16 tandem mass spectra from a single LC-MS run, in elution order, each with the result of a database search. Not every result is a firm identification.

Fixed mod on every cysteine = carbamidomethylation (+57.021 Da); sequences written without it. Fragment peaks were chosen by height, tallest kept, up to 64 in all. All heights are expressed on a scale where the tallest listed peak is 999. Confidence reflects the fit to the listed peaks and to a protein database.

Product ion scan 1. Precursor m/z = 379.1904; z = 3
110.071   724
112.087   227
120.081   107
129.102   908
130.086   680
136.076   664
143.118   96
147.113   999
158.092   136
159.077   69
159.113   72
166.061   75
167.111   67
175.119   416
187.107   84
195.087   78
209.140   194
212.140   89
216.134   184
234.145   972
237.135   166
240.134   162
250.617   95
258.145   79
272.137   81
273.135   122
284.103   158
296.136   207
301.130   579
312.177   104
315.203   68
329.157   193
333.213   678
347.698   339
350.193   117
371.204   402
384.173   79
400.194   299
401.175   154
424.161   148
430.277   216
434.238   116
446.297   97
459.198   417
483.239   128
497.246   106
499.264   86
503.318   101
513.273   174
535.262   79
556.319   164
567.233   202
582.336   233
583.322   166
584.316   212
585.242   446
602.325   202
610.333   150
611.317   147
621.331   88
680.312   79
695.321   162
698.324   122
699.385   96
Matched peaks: no ion series assigned
Candidate: unassigned

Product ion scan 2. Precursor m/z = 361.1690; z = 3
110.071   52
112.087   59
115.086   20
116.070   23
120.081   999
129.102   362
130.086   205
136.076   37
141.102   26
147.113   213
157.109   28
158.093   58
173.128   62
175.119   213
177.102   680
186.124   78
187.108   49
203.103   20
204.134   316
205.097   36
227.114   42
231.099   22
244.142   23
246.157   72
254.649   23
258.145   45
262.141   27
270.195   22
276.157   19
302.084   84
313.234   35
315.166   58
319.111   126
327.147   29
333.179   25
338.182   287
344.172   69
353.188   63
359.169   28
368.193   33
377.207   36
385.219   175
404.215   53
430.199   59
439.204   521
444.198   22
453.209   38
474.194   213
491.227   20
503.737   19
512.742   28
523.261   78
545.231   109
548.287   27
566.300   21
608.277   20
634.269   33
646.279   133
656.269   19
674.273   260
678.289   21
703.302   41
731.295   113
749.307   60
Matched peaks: y1 at 147.113, y2 at 204.134, y3 at 333.179, y4 at 404.215, y6 at 634.269, y8++ at 439.204, y9++ at 512.742, b2 at 205.097, b6 at 678.289, y1-H2O at 129.102, y1-NH3 at 130.086, y2-H2O at 186.124, y2-NH3 at 187.108, y3-H2O at 315.166, y8-H2O++ at 430.199, y9-H2O++ at 503.737, a2 at 177.102, SR internal at 244.142, SRD internal at 359.169, SRDD internal at 474.194, R-NH3 immonium at 112.087, F immonium at 120.081
Candidate: GFSRDDAEGK 0.99
Mods: none; Backbone bonds with an ion: 7 of 9; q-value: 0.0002; Organism: Dehalobacter restrictus

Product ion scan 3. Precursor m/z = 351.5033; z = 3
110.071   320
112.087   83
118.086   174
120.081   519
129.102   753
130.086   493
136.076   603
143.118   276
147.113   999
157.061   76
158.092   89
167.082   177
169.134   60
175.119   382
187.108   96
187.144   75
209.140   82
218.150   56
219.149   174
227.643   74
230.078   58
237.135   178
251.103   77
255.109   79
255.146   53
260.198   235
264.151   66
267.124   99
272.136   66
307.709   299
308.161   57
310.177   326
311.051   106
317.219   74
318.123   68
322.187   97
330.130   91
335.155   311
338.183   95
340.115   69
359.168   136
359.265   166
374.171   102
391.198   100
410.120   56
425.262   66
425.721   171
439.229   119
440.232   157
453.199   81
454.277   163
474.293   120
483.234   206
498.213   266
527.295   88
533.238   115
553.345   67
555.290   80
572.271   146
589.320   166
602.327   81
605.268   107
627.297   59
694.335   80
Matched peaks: y1 at 175.119, y3 at 498.213, y5 at 694.335, y6++ at 425.721, y7++ at 483.234, b3 at 359.168, b5 at 555.290, y1-NH3 at 158.092, y2-NH3 at 318.123, a5 at 527.295, R-NH3 immonium at 112.087, Y immonium at 136.076
Candidate: SDRPVYCR 0.99
Mods: only the fixed ones; Backbone bonds with an ion: 5 of 7; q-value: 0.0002

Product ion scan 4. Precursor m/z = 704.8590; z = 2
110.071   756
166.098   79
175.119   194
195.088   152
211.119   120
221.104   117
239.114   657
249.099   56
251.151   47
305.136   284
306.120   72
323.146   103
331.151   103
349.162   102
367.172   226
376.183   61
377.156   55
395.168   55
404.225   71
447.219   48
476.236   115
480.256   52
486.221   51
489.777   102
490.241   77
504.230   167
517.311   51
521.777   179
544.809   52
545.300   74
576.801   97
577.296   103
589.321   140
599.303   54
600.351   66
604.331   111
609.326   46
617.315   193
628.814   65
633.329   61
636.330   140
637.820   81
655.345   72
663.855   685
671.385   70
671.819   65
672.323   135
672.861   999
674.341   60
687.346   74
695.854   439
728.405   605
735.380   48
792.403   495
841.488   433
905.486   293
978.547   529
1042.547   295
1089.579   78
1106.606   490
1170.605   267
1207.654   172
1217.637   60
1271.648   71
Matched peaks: y1 at 175.119, y3 at 404.225, y4 at 517.311, y6 at 735.380, y7 at 792.403, y8 at 905.486, y9 at 1042.547, y9++ at 521.777, y10 at 1170.605, y11 at 1271.648, y11++ at 636.330, b2 at 239.114, b3 at 367.172, b4 at 504.230, b5 at 617.315, b6 at 674.341, y5-CH4SO at 600.351, y6-CH4SO at 671.385, y7-CH4SO at 728.405, y8-CH4SO at 841.488, y9-CH4SO at 978.547, y9-CH4SO++ at 489.777, y10-CH4SO at 1106.606, y10-H2O++ at 576.801, y10-NH3++ at 577.296, y11-CH4SO at 1207.654, y11-CH4SO++ at 604.331, b2-H2O at 221.104, b3-H2O at 349.162, b4-H2O at 486.221, b5-H2O at 599.303, a2 at 211.119, a4 at 476.236, a5 at 589.321, parent-CH4SO++ at 672.861, parent-H2O++ at 695.854, HL internal at 251.151, TQHL internal at 480.256, H immonium at 110.071
Candidate: HTQHLGAM(+15.99)LTQR 0.99
Mods: oxidation on M8; Backbone bonds with an ion: 9 of 11; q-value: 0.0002

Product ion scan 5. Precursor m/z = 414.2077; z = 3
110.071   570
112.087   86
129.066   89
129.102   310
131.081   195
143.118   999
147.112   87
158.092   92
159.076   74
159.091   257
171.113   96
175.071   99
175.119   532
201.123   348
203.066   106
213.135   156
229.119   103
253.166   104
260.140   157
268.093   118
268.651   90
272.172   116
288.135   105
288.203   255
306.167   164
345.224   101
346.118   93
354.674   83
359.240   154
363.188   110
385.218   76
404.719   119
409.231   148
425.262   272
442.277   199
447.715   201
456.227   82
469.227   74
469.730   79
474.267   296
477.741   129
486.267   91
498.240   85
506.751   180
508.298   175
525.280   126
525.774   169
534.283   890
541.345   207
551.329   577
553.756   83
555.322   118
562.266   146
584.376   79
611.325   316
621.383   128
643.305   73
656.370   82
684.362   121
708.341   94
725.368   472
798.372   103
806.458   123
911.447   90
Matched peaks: no ion series assigned
Candidate: no confident match

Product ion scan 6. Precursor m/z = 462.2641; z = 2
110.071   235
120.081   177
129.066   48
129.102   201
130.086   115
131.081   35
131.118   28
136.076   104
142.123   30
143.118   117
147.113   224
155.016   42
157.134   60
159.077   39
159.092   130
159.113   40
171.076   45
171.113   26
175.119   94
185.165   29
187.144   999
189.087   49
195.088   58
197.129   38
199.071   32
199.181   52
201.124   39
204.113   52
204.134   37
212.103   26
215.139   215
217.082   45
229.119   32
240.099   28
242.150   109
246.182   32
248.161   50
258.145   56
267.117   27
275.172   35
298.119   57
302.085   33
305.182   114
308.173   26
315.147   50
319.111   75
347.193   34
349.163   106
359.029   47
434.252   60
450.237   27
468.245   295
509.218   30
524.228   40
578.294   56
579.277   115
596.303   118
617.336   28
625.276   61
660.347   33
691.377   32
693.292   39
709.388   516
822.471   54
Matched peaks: y1 at 147.113, y2 at 248.161, y3 at 305.182, y4 at 468.245, y5 at 596.303, y6 at 709.388, y7 at 822.471, b2 at 215.139, y1-H2O at 129.102, y1-NH3 at 130.086, y4-H2O at 450.237, y5-H2O at 578.294, y5-NH3 at 579.277, y6-H2O at 691.377, b2-H2O at 197.129, a2 at 187.144, GT-CO internal at 131.081, GT internal at 159.077, LQ internal at 242.150, Y immonium at 136.076
Candidate: TLLQYGTK 0.99
Mods: none; Backbone bonds with an ion: 7 of 7; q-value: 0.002

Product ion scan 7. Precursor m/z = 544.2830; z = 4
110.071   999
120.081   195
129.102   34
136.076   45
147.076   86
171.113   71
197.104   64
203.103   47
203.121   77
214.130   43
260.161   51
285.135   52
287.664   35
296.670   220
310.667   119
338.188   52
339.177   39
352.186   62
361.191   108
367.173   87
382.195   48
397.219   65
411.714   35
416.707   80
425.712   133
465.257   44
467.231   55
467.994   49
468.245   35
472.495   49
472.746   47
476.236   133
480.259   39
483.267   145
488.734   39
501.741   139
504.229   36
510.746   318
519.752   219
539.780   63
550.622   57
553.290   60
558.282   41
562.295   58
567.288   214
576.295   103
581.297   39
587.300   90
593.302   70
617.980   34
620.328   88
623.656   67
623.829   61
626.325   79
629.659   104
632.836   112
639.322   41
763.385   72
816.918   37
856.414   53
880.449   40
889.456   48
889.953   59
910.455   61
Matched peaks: y2 at 147.076, y3 at 260.161, y4 at 397.219, y6 at 626.325, y7 at 763.385, y7++ at 382.195, y8 at 910.455, b2 at 214.130, b5 at 483.267, b6 at 620.328, b6++ at 310.667, b7++ at 361.191, b8++ at 425.712, b9++ at 476.236, b10++ at 519.752, b11++ at 576.295, b12++ at 632.836, b15+++ at 550.622, b16++ at 889.456, b16+++ at 593.302, b2-NH3 at 197.104, b5-H2O at 465.257, b7-H2O++ at 352.186, b8-H2O++ at 416.707, b9-H2O++ at 467.231, b10-H2O++ at 510.746, b11-H2O++ at 567.288, b12-H2O++ at 623.829, b15-NH3++ at 816.918, b16-H2O++ at 880.449, parent-H2O++++ at 539.780, LG internal at 171.113, FH internal at 285.135, HTQ internal at 367.173, TQHL internal at 480.259, HTQH internal at 504.229, H immonium at 110.071, F immonium at 120.081, b16++ M+1 at 889.953
Candidate: GRPATHTETSILFHTQHLGA 0.99
Mods: none; Backbone bonds with an ion: 15 of 19; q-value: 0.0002

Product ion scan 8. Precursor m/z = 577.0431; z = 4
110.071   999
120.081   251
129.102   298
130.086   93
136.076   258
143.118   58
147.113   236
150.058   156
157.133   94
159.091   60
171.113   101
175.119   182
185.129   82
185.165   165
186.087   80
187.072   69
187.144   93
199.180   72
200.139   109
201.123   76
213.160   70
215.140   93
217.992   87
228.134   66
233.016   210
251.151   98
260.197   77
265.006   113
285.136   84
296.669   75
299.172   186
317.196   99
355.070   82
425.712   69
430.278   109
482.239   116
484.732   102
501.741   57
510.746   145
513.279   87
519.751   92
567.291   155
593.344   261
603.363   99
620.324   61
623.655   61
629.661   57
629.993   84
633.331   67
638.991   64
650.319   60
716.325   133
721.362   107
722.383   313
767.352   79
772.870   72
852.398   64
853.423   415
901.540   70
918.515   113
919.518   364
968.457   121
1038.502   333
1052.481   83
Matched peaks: y1 at 150.058, b6 at 620.324, b8++ at 425.712, b10 at 1038.502, b10++ at 519.751, b17+++ at 638.991, b10-H2O++ at 510.746, b11-H2O++ at 567.291, H immonium at 110.071, F immonium at 120.081
Candidate: GRPATHTETSILFHTQHLGAM 0.60; anything else 0.40

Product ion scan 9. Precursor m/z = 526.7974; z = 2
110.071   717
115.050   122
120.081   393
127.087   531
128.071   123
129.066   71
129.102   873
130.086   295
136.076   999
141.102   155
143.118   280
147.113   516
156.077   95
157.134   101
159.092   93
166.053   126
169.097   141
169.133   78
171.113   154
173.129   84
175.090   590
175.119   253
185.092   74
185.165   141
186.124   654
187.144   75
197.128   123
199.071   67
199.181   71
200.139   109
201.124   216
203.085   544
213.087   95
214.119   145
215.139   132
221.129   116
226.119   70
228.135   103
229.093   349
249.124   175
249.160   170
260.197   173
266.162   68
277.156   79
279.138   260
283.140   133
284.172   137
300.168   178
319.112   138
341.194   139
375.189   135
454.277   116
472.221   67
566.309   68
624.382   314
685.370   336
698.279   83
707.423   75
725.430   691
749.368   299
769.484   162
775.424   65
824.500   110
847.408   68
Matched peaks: y1 at 147.113, y2 at 284.172, y3 at 341.194, y4 at 454.277, y6 at 624.382, y7 at 725.430, y8 at 824.500, b2 at 115.050, b3 at 229.093, y1-H2O at 129.102, y1-NH3 at 130.086, y2-H2O at 266.162, y7-H2O at 707.423, H immonium at 110.071
Candidate: GGNVTGLLGHK 0.99
Mods: none; Backbone bonds with an ion: 8 of 10; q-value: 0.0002

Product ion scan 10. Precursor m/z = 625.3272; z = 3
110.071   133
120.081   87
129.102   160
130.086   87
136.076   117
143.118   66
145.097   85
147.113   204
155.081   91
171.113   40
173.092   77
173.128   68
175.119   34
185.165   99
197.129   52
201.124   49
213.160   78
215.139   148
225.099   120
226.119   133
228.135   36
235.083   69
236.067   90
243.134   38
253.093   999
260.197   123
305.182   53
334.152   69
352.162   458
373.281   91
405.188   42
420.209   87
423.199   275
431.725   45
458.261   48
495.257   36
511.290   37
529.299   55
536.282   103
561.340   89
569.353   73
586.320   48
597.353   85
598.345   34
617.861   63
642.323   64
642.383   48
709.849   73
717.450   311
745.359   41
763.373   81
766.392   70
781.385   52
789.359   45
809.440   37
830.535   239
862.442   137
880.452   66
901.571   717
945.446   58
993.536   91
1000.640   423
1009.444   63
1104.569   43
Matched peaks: y1 at 147.113, y3 at 305.182, y4 at 420.209, y7 at 809.440, y10 at 1104.569, y13++ at 709.849, y14++ at 766.392, b2 at 173.092, y1-H2O at 129.102, y1-NH3 at 130.086, b2-H2O at 155.081, b3-H2O at 226.119, a2 at 145.097, H immonium at 110.071, Y immonium at 136.076
Candidate: ATAVLNAEGTHYLLN(+0.98)GTK 0.90
Mods: deamidation on N15; Backbone bonds with an ion: 8 of 17; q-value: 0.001

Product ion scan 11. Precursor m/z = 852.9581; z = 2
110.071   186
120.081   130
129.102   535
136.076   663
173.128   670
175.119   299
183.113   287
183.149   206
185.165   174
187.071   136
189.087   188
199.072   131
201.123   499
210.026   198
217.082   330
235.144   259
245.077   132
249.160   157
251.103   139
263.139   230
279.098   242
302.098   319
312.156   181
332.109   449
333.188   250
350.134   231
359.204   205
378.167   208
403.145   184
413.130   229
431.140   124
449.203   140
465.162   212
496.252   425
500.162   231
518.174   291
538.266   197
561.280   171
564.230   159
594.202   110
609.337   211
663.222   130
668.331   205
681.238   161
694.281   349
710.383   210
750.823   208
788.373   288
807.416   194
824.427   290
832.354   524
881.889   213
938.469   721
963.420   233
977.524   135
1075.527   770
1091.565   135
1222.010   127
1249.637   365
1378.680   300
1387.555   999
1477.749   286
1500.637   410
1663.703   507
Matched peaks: y1 at 175.119, y3 at 359.204, y5 at 561.280, y7 at 807.416, y9 at 977.524, y10 at 1091.565, y12 at 1249.637, y13 at 1378.680, y14 at 1477.749, b7-H2O at 710.383, F immonium at 120.081
Candidate: KVVEGTNGLFVAMPSR 0.90
Mods: none; Backbone bonds with an ion: 9 of 15; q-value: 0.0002; Organism: Dehalobacter restrictus

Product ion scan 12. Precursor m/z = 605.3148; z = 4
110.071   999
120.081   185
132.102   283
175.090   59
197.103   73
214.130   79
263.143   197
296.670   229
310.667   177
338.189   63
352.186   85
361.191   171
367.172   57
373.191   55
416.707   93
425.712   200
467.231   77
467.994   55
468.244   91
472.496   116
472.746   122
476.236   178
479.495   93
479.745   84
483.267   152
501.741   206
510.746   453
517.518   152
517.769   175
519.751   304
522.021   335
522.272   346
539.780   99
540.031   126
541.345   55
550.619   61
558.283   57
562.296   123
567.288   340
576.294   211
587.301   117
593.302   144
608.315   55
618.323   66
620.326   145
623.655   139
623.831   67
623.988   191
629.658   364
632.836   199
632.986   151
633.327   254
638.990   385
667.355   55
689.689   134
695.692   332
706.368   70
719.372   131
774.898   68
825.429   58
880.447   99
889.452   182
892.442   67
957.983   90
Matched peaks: y1 at 132.102, y2 at 263.143, b2 at 214.130, b5 at 483.267, b6 at 620.326, b6++ at 310.667, b7++ at 361.191, b8++ at 425.712, b9++ at 476.236, b10++ at 519.751, b11++ at 576.294, b12++ at 632.836, b13++ at 706.368, b14++ at 774.898, b15++ at 825.429, b15+++ at 550.619, b16++ at 889.452, b16+++ at 593.302, b17++ at 957.983, b17+++ at 638.990, b19+++ at 695.692, b20+++ at 719.372, y4-H2O at 373.191, b2-NH3 at 197.103, b7-H2O++ at 352.186, b8-H2O++ at 416.707, b9-H2O++ at 467.231, b10-H2O++ at 510.746, b11-H2O++ at 567.288, b12-H2O++ at 623.831, b16-H2O++ at 880.447, HTQ internal at 367.172, H immonium at 110.071, F immonium at 120.081
Candidate: GRPATHTETSILFHTQHLGAML 0.99
Mods: none; Backbone bonds with an ion: 17 of 21; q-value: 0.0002

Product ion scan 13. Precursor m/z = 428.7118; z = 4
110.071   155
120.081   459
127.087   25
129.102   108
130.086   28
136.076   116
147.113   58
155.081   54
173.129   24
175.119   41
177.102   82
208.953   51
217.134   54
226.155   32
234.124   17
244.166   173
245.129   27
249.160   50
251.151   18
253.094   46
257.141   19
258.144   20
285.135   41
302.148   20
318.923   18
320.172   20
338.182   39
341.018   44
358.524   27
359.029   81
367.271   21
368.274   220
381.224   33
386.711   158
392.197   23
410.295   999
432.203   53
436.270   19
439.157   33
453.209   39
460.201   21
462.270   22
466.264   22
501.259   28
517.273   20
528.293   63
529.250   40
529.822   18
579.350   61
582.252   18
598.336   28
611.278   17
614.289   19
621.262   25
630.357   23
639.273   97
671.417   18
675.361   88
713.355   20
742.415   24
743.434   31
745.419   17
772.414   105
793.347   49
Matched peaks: y1 at 147.113, y2 at 244.166, y3 at 381.224, y4 at 528.293, y5 at 675.361, y6 at 772.414, y6++ at 386.711, y6+++ at 258.144, y9+++ at 358.524, b3 at 338.182, b4 at 453.209, b5 at 582.252, b6 at 639.273, b8 at 793.347, y1-H2O at 129.102, y1-NH3 at 130.086, y2-H2O at 226.155, b3-H2O at 320.172, b6-H2O at 621.262, a2 at 173.129, a6 at 611.278, PGF internal at 302.148, FPF internal at 392.197, FFH internal at 432.203, HDEG internal at 439.157, H immonium at 110.071, F immonium at 120.081
Candidate: SLHDEGPGFPFFHPK 0.99
Mods: none; Backbone bonds with an ion: 11 of 14; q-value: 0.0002; Organism: Dehalobacter restrictus

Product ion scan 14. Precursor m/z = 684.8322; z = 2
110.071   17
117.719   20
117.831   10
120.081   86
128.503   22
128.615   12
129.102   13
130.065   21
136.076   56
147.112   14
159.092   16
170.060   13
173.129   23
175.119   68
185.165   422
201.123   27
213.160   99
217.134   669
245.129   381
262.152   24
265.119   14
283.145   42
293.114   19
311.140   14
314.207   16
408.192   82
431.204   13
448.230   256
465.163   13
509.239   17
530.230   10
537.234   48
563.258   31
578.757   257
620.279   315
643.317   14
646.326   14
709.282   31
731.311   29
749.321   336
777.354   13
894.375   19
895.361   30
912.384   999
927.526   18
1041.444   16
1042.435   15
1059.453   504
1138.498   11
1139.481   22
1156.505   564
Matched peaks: y1 at 175.119, y2 at 262.152, y3 at 448.230, y4 at 563.258, y5 at 620.279, y6 at 749.321, y7 at 912.384, y8 at 1059.453, y8++ at 530.230, y9 at 1156.505, y9++ at 578.757, b2 at 213.160, y3-NH3 at 431.204, y6-H2O at 731.311, y7-H2O at 894.375, y7-NH3 at 895.361, y8-H2O at 1041.444, y8-NH3 at 1042.435, y9-H2O at 1138.498, y9-NH3 at 1139.481, a2 at 185.165, PF-CO internal at 217.134, PF internal at 245.129, YE-CO internal at 265.119, FY-CO internal at 283.145, YE internal at 293.114, FY internal at 311.140, PFY internal at 408.192, YEGD internal at 465.163, PFYE internal at 537.234, PFYEGD internal at 709.282, F immonium at 120.081, Y immonium at 136.076, W immonium at 159.092
Candidate: VIPFYEGDWSR 0.99
Mods: none; Backbone bonds with an ion: 9 of 10; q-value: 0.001

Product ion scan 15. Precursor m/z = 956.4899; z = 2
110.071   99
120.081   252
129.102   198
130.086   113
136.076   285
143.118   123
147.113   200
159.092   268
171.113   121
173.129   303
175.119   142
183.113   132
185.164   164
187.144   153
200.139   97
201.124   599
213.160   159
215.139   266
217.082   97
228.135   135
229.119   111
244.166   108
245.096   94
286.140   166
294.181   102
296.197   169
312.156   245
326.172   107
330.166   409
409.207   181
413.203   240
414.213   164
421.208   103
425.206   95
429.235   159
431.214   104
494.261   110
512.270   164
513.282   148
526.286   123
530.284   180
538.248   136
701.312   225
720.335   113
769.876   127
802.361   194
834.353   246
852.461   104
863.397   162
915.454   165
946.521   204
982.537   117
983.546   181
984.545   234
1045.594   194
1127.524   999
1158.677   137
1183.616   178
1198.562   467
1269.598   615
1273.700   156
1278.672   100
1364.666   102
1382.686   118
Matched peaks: y1 at 147.113, y2 at 294.181, y3 at 409.207, y4 at 538.248, y5 at 701.312, y6 at 802.361, y7 at 915.454, y9 at 1127.524, y10 at 1198.562, y11 at 1269.598, y12 at 1382.686, b2 at 201.124, b4 at 429.235, b5 at 530.284, y1-H2O at 129.102, y1-NH3 at 130.086, y12-H2O at 1364.666, b2-H2O at 183.113, b3-H2O at 296.197, b5-H2O at 512.270, a2 at 173.129, TL-CO internal at 187.144, TL internal at 215.139, DT internal at 217.082, LD internal at 229.119, TLD-H2O internal at 312.156, PDL internal at 326.172, TLD internal at 330.166, TLDT internal at 431.214, F immonium at 120.081, Y immonium at 136.076
Candidate: VTLDTIAAPDLTYEDFK 0.90
Mods: none; Backbone bonds with an ion: 13 of 16; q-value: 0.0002

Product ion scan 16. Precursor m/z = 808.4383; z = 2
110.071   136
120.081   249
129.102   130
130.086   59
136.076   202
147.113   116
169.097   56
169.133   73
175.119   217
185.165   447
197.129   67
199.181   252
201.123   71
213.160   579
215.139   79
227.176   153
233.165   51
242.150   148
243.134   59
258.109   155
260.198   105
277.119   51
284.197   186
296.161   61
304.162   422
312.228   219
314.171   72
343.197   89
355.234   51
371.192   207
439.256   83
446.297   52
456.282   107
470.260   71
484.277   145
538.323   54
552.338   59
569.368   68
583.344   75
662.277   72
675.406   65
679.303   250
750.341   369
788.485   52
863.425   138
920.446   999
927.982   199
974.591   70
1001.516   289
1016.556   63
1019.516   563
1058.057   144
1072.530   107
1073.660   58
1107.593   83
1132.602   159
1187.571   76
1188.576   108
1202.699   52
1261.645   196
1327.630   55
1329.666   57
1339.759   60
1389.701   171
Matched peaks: no ion series assigned
Candidate: no confident match

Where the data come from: The digest was prepared with trypsin. Instrument: Orbitrap Exploris 480, HCD.